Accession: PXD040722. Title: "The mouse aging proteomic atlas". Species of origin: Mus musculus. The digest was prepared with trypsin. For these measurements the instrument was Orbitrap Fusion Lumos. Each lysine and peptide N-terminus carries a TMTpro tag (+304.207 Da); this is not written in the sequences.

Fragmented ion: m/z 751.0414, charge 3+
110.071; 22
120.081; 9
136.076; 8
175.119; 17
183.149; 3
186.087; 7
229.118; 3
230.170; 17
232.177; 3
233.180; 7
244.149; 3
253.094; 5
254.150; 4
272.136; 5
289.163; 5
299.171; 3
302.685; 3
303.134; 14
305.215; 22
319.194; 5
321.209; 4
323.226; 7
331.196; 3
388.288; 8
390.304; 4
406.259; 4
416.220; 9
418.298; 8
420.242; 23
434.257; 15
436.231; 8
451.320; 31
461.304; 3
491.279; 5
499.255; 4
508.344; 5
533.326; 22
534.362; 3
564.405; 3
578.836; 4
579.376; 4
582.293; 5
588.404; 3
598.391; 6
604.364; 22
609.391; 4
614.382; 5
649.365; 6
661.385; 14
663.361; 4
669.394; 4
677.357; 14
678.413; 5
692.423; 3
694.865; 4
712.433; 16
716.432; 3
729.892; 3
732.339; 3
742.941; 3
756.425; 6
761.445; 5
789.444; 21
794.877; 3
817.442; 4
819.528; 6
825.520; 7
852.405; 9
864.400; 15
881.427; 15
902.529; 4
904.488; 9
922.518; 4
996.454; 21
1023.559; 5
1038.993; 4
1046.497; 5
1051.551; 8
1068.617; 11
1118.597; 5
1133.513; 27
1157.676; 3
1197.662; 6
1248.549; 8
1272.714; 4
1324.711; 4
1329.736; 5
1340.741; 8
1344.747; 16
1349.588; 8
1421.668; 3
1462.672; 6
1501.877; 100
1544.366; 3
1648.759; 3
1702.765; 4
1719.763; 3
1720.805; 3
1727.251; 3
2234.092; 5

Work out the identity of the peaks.
110.071: imm H, 120.081: imm F, 175.119: y(1), 272.136: y(2)-NH3, 289.163: y(2), 299.171: int GQL, 305.215: tag ion, 420.242: b(1), 436.231: y(3), 533.326: b(2), 604.364: b(3), 661.385: b(4), 663.361: y(5), 761.445: a(5), 789.444: b(5), 794.877: b(11)^2, 864.400: y(6)-NH3, 881.427: y(6), 902.529: b(6), 996.454: y(7), 1038.993: b(15)^2, 1118.597: b(8), 1133.513: y(8), 1248.549: y(9), 1349.588: y(10), 1462.672: y(11)

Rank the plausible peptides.
DLAGQLTDHDW[Dioxidation]NLFNR
Assignment confidence: 90%
Next best: none in contention

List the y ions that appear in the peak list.
y1, y2, y3, y5, y6, y7, y8, y9, y10 and y11.